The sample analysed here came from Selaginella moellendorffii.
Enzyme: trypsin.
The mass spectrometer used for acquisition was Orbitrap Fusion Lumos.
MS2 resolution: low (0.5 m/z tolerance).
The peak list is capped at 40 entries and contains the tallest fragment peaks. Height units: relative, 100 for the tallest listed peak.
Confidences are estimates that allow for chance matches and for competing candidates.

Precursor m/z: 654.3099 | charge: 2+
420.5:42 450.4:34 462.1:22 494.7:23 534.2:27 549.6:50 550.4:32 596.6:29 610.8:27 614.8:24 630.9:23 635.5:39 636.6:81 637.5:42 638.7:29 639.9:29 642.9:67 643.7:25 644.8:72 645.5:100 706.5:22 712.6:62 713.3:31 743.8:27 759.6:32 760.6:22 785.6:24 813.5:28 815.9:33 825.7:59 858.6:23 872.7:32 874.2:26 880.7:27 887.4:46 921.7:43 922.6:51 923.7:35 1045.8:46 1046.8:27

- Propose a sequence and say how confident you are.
  DM[+15.9949]GYLYVFQR (99%)

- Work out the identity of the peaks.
  450.4 y3+ | 549.6 y4+ | 596.6 b5+ | 645.5 p-H2O++ | 712.6 y5+ | 759.6 b6+ | 825.7 y6+ | 858.6 b7+ | 1045.8 y8+ | 1046.8 y8+ isotope

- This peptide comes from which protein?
  Ubiquitin carboxyl-terminal hydrolase (SELMODRAFT_86216, D8R6K7), residues 769 to 778; number of other genes with the same peptide: 1.